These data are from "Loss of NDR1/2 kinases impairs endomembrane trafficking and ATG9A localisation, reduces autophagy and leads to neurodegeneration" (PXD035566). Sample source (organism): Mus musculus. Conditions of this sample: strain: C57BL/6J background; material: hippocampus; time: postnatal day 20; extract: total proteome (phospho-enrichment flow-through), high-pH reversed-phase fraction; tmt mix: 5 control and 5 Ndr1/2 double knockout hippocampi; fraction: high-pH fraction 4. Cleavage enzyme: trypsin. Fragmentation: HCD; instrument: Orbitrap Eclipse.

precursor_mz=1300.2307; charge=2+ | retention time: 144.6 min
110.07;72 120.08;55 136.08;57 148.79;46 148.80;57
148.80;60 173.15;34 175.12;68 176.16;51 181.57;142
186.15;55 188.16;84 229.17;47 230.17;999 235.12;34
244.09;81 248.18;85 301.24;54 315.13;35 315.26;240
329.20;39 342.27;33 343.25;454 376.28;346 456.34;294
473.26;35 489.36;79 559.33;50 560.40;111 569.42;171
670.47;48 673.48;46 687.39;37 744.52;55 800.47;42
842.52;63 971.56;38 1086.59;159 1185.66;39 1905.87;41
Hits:
1. (+229.16)-IIITGDEDVDQDQALALAIK(+229.16) (almost certain)
Calculated monoisotopic mass: 2598.4522 Da; Precursor error: -2.1 ppm; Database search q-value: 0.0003; From protein: Band 4.1-like protein 1 (Epb41l1, Q9Z2H5); Residues: 826-845; Taxon: Mus musculus; Stretches of unproven order: G5-D6, D10-L15
Annotation: 230.17 whole tag | 244.09 internal DQ | 315.13 internal DQA | 315.26 a1 | 343.25 b1 | 376.28 y1 | 456.34 b2 | 489.36 y2 | 560.40 y3 | 569.42 b3 | 670.47 b4 | 673.48 y4 | 744.52 y5 | 842.52 b6 | 971.56 b7 | 1086.59 b8 | 1185.66 b9